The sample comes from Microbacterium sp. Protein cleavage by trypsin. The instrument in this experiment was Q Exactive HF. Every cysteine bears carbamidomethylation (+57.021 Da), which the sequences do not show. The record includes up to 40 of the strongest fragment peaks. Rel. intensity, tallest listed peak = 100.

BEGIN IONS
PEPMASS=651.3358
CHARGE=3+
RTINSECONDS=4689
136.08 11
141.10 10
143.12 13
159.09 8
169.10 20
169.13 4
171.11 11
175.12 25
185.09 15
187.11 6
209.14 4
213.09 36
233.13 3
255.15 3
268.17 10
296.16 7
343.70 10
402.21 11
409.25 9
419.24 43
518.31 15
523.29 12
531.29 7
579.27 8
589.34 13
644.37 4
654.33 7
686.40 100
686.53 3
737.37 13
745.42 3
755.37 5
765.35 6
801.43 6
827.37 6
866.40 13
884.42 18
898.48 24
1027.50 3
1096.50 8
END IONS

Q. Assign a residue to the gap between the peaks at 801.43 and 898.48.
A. A difference of 97.05 is observed; it matches proline (P), residue mass 97.05.

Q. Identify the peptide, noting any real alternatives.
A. VAPPTINMTEPDPAVPFR 0.99

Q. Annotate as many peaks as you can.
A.
| m/z | ion |
|---|---|
| 175.12 | y1 |
| 419.24 | y3 |
| 518.31 | y4 |
| 589.34 | y5 |
| 686.40 | y6 |
| 343.70 | y6²⁺ |
| 801.43 | y7 |
| 898.48 | y8 |
| 171.11 | b2 |
| 268.17 | b3 |
| 402.21 | y3-NH3 |
| 143.12 | a2 |
| 141.10 | int. AP-CO |
| 169.10 | int. AP |
| 185.09 | int. PD-CO |
| 213.09 | int. PD |
| 296.16 | int. PPT |
| 409.25 | int. PPTI |
| 523.29 | int. PPTIN |
| 654.33 | int. PPTINM |